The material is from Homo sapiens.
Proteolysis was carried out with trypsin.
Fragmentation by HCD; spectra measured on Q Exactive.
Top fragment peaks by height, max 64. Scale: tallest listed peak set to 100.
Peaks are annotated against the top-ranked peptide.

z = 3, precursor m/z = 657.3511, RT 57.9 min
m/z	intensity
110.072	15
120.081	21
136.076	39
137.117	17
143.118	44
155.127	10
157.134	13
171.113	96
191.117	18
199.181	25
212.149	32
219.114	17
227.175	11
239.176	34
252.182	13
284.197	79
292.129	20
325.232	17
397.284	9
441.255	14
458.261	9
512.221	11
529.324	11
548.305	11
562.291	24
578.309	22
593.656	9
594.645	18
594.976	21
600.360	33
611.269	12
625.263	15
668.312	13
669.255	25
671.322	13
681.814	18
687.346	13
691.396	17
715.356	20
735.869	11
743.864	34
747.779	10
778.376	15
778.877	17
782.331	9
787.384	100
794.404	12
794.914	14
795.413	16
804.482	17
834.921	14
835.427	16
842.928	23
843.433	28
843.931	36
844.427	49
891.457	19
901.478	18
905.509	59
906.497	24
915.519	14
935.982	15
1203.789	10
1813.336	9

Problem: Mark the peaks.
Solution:
y1 +K(+8) 155.127
y2 +G 212.149
y3 +I 325.232
y5 +GF 529.324
y6 +A 600.360
y9 +PAH 905.509
y15++ 715.356
y16++ +G 743.864
y17++ +S 787.384
y18++ +L 843.931
y20++ +AL 935.982
b2 +VA 171.113
b3 +L 284.197
b4 +L 397.284
y1-H2O 137.117
y17-H2O++ 778.376
y17-NH3++ 778.877
y18-H2O++ 834.921
y19-H2O++ 891.457
a2 143.118
internal LL-CO 199.181
internal LL 227.175
H immonium 110.072
F immonium 120.081
y18-H2O++ 13C 835.427
y18++ 13C 844.427

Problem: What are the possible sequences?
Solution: VALLSGGGSGHEPAHAGFIGK(+8) (confidence 0.99)

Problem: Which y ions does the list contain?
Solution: y1, y2, y3, y5, y6, y9, y15, y16, y17, y18 and y20.

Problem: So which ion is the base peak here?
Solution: You are looking at y17++ at m/z 787.384, which corresponds to the last 17 residues (SGGGSGHEPAHAGFIGK), charge 2+.